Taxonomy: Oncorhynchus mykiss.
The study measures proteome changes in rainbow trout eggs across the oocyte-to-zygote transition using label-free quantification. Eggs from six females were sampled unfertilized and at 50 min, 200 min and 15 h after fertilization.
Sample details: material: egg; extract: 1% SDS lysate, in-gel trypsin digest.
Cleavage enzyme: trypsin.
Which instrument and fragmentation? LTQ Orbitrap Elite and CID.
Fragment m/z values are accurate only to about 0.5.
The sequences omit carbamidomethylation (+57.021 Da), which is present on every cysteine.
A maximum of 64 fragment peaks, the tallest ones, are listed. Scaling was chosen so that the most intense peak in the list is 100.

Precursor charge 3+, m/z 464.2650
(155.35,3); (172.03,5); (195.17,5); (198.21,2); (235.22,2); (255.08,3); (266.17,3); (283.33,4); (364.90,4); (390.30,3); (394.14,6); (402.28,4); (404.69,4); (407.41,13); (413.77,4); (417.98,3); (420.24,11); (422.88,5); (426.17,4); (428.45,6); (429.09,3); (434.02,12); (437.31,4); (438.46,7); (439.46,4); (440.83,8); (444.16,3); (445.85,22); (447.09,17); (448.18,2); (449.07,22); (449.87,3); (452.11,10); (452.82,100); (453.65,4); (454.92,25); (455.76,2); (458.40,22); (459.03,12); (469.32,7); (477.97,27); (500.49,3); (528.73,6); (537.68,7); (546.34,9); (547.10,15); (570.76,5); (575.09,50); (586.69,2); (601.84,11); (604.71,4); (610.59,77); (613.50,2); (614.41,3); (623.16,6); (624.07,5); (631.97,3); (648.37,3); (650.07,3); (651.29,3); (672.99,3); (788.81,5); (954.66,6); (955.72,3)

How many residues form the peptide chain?
14 amino acid residues.

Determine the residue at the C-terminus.
Lysine, written K.

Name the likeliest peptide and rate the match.
GNAGHPASIKPITK
Match confidence: 99%

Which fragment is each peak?
y(12) 2+ (610.59), y(11) 2+ (575.09), y(9) 2+ (477.97), y(12) 3+ (407.41), y(12)-NH3 2+ or y(12)-H2O 2+ (601.84), b(5)-NH3 or y(8)-H2O 2+ (420.24), y(10) 2+ (546.34), y(9) (954.66), b(2) (172.03), b(5) (437.31), y(9) isotope (955.72)

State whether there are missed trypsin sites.
Zero missed sites.